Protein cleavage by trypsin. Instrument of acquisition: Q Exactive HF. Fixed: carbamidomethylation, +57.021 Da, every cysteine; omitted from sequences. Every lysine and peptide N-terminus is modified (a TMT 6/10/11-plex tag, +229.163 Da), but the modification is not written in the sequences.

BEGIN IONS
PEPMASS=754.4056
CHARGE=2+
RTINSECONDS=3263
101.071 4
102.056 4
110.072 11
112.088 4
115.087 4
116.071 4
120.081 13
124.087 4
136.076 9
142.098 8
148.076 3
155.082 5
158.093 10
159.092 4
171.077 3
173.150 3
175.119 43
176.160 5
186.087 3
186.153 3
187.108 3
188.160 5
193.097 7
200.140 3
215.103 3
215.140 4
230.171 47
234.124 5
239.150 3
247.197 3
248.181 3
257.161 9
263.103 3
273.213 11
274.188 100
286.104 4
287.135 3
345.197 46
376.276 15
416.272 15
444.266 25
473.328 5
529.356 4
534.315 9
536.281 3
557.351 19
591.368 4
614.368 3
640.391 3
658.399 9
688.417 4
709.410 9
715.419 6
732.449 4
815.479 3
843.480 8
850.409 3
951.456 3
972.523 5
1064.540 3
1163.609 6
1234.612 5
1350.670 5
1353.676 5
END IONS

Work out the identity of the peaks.
175.119 y1
274.188 y2
536.281 y4
850.409 y7
951.456 y8
1064.540 y9
1163.609 y10
345.197 b1
444.266 b2
557.351 b3
658.399 b4
715.419 b5
843.480 b6
972.523 b7
1234.612 b9
158.093 y1-NH3
257.161 y2-NH3
640.391 b4-H2O
416.272 a2
529.356 a3
815.479 a6
186.087 GQ internal
187.108 DV-CO internal
215.103 DV internal
215.140 LT internal
263.103 FD internal
287.135 TGQ internal
101.071 imm(Q)
102.056 imm(E)
112.088 imm(R-NH3)
120.081 imm(F)
230.171 cleaved tag

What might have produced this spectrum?
- DVLTGQEFDVR	very high